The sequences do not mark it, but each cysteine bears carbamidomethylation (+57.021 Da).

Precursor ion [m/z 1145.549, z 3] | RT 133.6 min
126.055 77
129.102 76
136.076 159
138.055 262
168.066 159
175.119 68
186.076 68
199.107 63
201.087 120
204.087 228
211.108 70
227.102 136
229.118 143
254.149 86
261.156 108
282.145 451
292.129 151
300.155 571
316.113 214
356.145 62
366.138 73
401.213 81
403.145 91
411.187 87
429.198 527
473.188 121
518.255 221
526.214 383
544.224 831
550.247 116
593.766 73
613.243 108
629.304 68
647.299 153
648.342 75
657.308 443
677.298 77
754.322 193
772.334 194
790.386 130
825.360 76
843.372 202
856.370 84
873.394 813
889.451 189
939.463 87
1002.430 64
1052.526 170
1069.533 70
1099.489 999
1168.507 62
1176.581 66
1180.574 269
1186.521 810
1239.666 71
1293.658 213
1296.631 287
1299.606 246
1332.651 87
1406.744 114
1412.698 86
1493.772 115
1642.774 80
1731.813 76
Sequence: [+27.9949]-LSAEDLDAPGSPNSHIVYQLLSPEPEEGAENK
Est. probability: 90%
Also possible: none in contention
Modified residues: formylation on the N-terminus; Molecular formula: C148H228N38O56; Monoisotopic mass: 3433.6161 Da; Precursor neutral mass: 3433.625 Da; Stretches of unproven order: L1-S2, P9-V17, Y18-Q19, P25-E26, G28-E30, N31-K32
Peak labels: y1-H2O at 129.102 | immonium Y at 136.076 | PE-CO internal at 199.107 | AE internal at 201.087 | b2-H2O at 211.108 | PE internal at 227.102 | b2 at 229.118 | y2 at 261.156 | b3-H2O at 282.145 | YQ internal at 292.129 | b3 at 300.155 | AED internal at 316.113 | EPE internal at 356.145 | SAED internal at 403.145 | b4-H2O at 411.187 | b4 at 429.198 | EDLD internal at 473.188 | y5 at 518.255 | b5-H2O at 526.214 | b5 at 544.224 | y10++ at 550.247 | y11++ at 593.766 | PEEGAE internal at 613.243 | y6 at 647.299 | PNSHIV internal at 648.342 | b6 at 657.308 | b7-H2O at 754.322 | b7 at 772.334 | b8-H2O at 825.360 | b8 at 843.372 | y8-NH3 at 856.370 | y8 at 873.394 | y9 at 1002.430 | y10 at 1099.489 | y11-H2O at 1168.507 | y11 at 1186.521 | y24++ at 1296.631 | y12 at 1299.606 | y13 at 1412.698 | b17 at 1731.813

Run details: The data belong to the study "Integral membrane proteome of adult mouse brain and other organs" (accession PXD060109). Material from Mus musculus was analysed. Conditions of this sample: genotype: wild type; material: kidney; extract: integral membrane fraction (carbonate-extracted); time: adult. The protease here was trypsin.